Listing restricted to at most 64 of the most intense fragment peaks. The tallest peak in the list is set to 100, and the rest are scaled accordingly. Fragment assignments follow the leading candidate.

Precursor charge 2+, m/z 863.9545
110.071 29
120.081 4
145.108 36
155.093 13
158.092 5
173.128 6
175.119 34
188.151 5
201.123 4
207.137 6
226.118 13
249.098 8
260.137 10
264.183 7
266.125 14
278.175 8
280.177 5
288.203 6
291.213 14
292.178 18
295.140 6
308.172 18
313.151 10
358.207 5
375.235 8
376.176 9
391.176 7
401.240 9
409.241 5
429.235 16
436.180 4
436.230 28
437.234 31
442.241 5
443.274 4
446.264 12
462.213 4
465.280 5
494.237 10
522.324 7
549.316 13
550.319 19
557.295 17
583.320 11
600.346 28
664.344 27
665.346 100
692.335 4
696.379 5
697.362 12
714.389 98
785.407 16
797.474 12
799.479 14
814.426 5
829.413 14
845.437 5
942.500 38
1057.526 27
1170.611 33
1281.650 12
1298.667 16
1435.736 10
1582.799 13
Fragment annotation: 110.071 H immonium | 120.081 F immonium | 145.108 whole tag | 158.092 y1-NH3 | 173.128 int(SI-CO) | 175.119 y1 | 201.123 int(SI) | 226.118 int(PQ) | 264.183 a1 | 266.125 int(HQ) | 288.203 y2 | 292.178 b1 | 295.140 int(PQS-H2O) | 313.151 int(PQS) | 358.207 y3-NH3 | 375.235 y3 | 401.240 a2 | 429.235 b2 | 494.237 int(HQLD) | 557.295 b3 | 583.320 y5-NH3 | 600.346 y5 | 696.379 y6-H2O | 697.362 y6-NH3 | 714.389 y6 | 785.407 b5 | 829.413 y7 | 942.500 y8 | 1057.526 y9 | 1170.611 y10 | 1281.650 y11-NH3 | 1298.667 y11 | 1435.736 y12
ID: [+144.1021]-FHQLDIDNPQSIR (0.99)
PTMs: an iTRAQ 4-plex tag on the N-terminus
Calculated monoisotopic mass: 1725.8920 Da
Error: +1.4 ppm
Backbone bonds with an ion: 11 of 12
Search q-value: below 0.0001
Organism: Mus musculus
Precursor neutral mass: 1725.894 Da

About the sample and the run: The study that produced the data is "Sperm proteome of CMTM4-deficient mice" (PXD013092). Derived from Mus musculus. The sample: material: sperm; itraq mix: Cmtm4 knockout and wild type. Peptides were generated by digestion with trypsin. Note that the instrument was Q Exactive.